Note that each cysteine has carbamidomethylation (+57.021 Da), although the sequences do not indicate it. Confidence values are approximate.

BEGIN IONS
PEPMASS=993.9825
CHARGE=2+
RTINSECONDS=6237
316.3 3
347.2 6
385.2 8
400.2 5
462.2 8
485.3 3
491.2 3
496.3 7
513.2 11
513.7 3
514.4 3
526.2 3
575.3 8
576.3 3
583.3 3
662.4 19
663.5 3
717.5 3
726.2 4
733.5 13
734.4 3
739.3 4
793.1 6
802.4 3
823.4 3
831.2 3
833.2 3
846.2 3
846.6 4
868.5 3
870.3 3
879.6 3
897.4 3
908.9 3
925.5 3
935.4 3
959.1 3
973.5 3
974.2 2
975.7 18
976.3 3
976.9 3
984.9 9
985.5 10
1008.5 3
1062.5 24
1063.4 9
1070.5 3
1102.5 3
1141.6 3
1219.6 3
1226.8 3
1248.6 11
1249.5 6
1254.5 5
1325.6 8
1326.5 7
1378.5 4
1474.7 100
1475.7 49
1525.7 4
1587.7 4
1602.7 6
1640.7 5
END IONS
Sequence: IGVDQPEWSELASIDEAK
Assignment confidence: 99%
Mods: none; Chemical formula: C87H135N21O32; Calculated monoisotopic mass: 1985.9582 Da; Share of listed intensity explained: 76%; Backbone bonds with an ion: 11 of 17; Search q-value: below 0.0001; Taxon: Prymnesium parvum; Measured neutral mass: 1985.950 Da; Order taken from the database: I1-D4, P6-E7, E16-K18
Identified fragments:
* 347.2 = y3
* 385.2 = b4
* 462.2 = y4
* 485.3 = a5
* 496.3 = b5-NH3
* 513.2 = b5
* 575.3 = y5
* 576.3 = y5 iso1
* 662.4 = y6
* 663.5 = y6 iso1
* 733.5 = y7
* 734.4 = y7 iso1
* 739.3 = b7
* 897.4 = a8
* 925.5 = b8
* 975.7 = y9
* 984.9 = precursor-H2O++
* 1062.5 = y10
* 1063.4 = y10 iso1
* 1141.6 = b10
* 1248.6 = y11
* 1249.5 = y11 iso1
* 1254.5 = b11
* 1325.6 = b12
* 1326.5 = b12 iso1
* 1474.7 = y13
* 1475.7 = y13 iso1
* 1525.7 = b14
* 1602.7 = y14
* 1640.7 = b15

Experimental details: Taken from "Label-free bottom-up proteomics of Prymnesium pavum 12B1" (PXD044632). The specimen is from Prymnesium parvum. Sample conditions: strain: 12B1; material: lyophilized cell pellet; extract: tryptic peptides (urea/SDS lysate). The peptides come from proteins digested with trypsin. Fragment spectra were generated by CID and measured on Orbitrap Fusion. Fragments were measured at unit resolution, so match them within 0.5 m/z.